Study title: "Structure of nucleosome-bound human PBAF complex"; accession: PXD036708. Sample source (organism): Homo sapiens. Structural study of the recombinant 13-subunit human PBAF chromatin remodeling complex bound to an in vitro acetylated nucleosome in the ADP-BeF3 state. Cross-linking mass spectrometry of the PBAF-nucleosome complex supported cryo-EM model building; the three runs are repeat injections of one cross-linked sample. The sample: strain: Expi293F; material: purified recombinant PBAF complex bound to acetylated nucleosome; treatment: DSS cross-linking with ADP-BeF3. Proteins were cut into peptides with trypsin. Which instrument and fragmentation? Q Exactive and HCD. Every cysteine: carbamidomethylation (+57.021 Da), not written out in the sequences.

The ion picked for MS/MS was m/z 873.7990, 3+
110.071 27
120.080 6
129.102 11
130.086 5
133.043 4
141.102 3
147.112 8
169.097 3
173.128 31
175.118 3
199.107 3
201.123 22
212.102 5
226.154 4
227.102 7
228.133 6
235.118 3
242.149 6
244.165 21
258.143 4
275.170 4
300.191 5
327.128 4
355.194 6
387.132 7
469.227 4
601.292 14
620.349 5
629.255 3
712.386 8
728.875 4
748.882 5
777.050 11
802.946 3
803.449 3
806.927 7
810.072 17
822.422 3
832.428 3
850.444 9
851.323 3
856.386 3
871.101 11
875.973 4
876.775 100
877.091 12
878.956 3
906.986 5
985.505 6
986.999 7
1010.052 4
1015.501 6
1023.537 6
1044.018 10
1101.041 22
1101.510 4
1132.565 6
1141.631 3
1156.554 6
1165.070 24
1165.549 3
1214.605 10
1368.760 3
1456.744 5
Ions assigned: no ion series assigned
Peptide call: unassigned